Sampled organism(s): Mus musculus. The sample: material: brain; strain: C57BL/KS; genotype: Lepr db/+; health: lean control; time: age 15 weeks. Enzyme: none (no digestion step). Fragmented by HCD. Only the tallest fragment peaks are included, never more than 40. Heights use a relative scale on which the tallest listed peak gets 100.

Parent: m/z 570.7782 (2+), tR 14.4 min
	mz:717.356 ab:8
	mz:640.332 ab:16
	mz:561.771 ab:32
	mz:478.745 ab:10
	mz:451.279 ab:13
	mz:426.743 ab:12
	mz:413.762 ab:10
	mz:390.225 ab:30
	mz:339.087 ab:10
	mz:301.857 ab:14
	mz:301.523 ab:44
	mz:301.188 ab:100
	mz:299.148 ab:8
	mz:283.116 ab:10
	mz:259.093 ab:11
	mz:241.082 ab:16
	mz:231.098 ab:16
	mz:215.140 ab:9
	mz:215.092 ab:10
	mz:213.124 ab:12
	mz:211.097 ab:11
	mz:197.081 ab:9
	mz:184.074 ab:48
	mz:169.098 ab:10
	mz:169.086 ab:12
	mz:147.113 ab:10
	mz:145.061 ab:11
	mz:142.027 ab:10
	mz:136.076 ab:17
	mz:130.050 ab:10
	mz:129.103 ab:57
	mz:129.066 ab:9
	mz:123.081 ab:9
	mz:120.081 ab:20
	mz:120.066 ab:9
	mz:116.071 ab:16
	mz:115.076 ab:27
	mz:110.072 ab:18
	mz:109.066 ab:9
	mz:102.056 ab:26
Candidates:
#1 EEEISKYDK 70%
What each peak is:
* 147.113 = y1 +K
* 640.332 = y5
* 259.093 = b2 +EE
* 129.103 = y1-H2O
* 241.082 = b2-H2O
* 102.056 = a1
* 231.098 = a2
* 561.771 = precursor-H2O^2
* 136.076 = imm Y